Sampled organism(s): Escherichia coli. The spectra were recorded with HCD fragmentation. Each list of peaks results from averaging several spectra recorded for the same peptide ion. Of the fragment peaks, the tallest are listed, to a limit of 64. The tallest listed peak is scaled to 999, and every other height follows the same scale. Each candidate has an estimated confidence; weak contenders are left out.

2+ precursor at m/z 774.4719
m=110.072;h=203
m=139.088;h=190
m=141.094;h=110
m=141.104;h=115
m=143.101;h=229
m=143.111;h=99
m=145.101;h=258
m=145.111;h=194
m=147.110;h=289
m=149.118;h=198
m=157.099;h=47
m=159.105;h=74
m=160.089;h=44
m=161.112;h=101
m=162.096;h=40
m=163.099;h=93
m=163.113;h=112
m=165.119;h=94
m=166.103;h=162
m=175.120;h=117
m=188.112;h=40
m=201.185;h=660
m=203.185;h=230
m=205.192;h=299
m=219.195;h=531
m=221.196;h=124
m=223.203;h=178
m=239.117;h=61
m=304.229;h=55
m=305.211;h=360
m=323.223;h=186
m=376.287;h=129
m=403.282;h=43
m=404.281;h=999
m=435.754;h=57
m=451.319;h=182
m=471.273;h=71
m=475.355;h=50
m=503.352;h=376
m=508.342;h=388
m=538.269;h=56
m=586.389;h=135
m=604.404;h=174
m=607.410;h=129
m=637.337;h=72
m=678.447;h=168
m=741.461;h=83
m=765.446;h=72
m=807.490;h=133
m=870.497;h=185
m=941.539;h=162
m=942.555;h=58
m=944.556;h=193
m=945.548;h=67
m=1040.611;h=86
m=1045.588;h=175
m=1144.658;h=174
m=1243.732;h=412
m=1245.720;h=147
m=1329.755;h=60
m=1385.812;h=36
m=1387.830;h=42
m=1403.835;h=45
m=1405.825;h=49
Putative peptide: (+304.21)-VVTHEAVGK(+304.21) (99%)
PTMs: an iTRAQ 8-plex tag on the N-terminus and an iTRAQ 8-plex tag on K9
Elemental formula: C55[13C]14H118N18[15N]2O19
Theoretical neutral mass: 1546.9293 Da
Species: Escherichia coli
Peak identities:
m=110.072;h=203 (Imm-H)
m=139.088;h=190 (unknown)
m=141.094;h=110 (unknown)
m=141.104;h=115 (unknown)
m=143.101;h=229 (unknown)
m=143.111;h=99 (unknown)
m=145.101;h=258 (unknown)
m=145.111;h=194 (unknown)
m=147.110;h=289 (unknown)
m=149.118;h=198 (unknown)
m=157.099;h=47 (internal VG)
m=159.105;h=74 (unknown)
m=160.089;h=44 (unknown)
m=161.112;h=101 (unknown)
m=162.096;h=40 (unknown)
m=163.099;h=93 (unknown)
m=163.113;h=112 (unknown)
m=165.119;h=94 (unknown)
m=166.103;h=162 (unknown)
m=175.120;h=117 (unknown)
m=188.112;h=40 (unknown)
m=201.185;h=660 (unknown)
m=203.185;h=230 (unknown)
m=205.192;h=299 (unknown)
m=219.195;h=531 (unknown)
m=221.196;h=124 (unknown)
m=223.203;h=178 (unknown)
m=239.117;h=61 (internal TH)
m=304.229;h=55 (unknown)
m=305.211;h=360 (whole tag)
m=323.223;h=186 (unknown)
m=376.287;h=129 (a1)
m=403.282;h=43 (unknown)
m=404.281;h=999 (b1)
m=435.754;h=57 (b5++)
m=451.319;h=182 (y1)
m=471.273;h=71 (b6++)
m=475.355;h=50 (a2)
m=503.352;h=376 (b2)
m=508.342;h=388 (y2)
m=538.269;h=56 (unknown)
m=586.389;h=135 (b3-H2O)
m=604.404;h=174 (b3)
m=607.410;h=129 (y3)
m=637.337;h=72 (unknown)
m=678.447;h=168 (y4)
m=741.461;h=83 (b4)
m=765.446;h=72 (unknown)
m=807.490;h=133 (y5)
m=870.497;h=185 (b5)
m=941.539;h=162 (b6)
m=942.555;h=58 (b6 13C)
m=944.556;h=193 (y6)
m=945.548;h=67 (y6 13C)
m=1040.611;h=86 (b7)
m=1045.588;h=175 (y7)
m=1144.658;h=174 (y8)
m=1243.732;h=412 (unknown)
m=1245.720;h=147 (unknown)
m=1329.755;h=60 (unknown)
m=1385.812;h=36 (unknown)
m=1387.830;h=42 (unknown)
m=1403.835;h=45 (unknown)
m=1405.825;h=49 (unknown)